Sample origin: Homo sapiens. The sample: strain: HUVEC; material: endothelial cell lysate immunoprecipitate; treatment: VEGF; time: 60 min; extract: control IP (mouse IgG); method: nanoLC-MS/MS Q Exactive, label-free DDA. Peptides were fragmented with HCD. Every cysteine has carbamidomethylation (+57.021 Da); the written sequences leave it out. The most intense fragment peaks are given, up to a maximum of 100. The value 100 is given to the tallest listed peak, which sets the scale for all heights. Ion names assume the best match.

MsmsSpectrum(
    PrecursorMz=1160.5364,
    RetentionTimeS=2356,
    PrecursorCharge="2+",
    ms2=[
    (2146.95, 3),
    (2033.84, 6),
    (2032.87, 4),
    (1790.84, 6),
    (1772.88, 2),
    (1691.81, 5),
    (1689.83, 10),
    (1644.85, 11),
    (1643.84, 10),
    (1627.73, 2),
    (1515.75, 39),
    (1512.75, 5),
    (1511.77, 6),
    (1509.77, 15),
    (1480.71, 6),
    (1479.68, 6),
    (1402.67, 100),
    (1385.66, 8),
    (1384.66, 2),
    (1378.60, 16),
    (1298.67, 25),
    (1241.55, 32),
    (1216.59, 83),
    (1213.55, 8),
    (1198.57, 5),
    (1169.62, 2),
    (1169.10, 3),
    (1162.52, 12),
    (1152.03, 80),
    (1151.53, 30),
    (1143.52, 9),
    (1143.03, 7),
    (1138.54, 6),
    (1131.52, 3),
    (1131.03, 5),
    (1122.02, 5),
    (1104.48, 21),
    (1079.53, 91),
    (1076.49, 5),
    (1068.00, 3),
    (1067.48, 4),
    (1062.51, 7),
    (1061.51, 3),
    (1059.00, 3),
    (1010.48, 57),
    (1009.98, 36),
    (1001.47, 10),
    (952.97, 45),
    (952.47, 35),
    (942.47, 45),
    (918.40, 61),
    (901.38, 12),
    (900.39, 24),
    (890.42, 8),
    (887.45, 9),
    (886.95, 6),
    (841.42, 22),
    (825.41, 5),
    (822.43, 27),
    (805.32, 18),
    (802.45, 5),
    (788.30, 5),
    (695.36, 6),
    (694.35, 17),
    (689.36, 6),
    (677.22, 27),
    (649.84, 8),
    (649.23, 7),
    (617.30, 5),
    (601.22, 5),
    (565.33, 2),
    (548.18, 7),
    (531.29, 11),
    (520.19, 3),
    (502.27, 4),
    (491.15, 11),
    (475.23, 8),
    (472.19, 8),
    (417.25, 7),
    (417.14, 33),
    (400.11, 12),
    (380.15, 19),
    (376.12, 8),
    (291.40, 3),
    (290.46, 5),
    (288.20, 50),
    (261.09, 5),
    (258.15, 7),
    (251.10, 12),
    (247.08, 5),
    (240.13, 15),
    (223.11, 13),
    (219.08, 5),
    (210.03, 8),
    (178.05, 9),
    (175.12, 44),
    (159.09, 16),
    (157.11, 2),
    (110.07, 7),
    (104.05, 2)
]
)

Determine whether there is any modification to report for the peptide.
No modifications to list.

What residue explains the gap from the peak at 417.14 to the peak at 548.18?
The spacing comes out at 131.04. That corresponds to methionine (M), residue mass 131.04.

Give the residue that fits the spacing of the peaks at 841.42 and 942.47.
The two peaks differ by 101.05; this matches threonine (T), residue mass 101.05.

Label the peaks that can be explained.
175.12 y1 | 288.20 y2 | 417.25 y3 | 531.29 y4 | 694.35 y5 | 841.42 y6 | 942.47 y7 | 1079.53 y8 | 1216.59 y9 | 1402.67 y10 | 1515.75 y11 | 1643.84 y12 | 822.43 y12 2+ | 1772.88 y13 | 886.95 y13 2+ | 952.47 y14 2+ | 1009.98 y15 2+ | 417.14 b3 | 548.18 b4 | 677.22 b5 | 805.32 b6 | 918.40 b7 | 1104.48 b8 | 1241.55 b9 | 1378.60 b10 | 2032.87 b15 | 157.11 y1-H2O | 1062.51 y8-NH3 | 1198.57 y9-H2O | 1384.66 y10-H2O | 1001.47 y15-NH3 2+ | 900.39 b7-H2O | 901.38 b7-NH3 | 520.19 a4 | 649.23 a5 | 1076.49 a8 | 1213.55 a9 | 1151.53 p-H2O 2+ | 1152.03 p-NH3 2+ | 219.08 internal-DM-CO | 240.13 internal-EK-H2O | 247.08 internal-DM | 258.15 internal-EK | 261.09 internal-ME | 376.12 internal-DME | 491.15 internal-DDME | 502.27 internal-MEKI | 565.33 internal-KIWH | 104.05 imm(M) | 110.07 imm(H) | 159.09 imm(W) | 887.45 y13 2+ 13C | 952.97 y14 2+ 13C | 1010.48 y15 2+ 13C | 1644.85 y12 13C

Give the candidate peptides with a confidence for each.
WDDMEKIWHHTFYNELR 99%

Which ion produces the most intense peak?
The signal at m/z 1402.67 is annotated y10: the last 10 residues (WHHTFYNELR), charge 1+.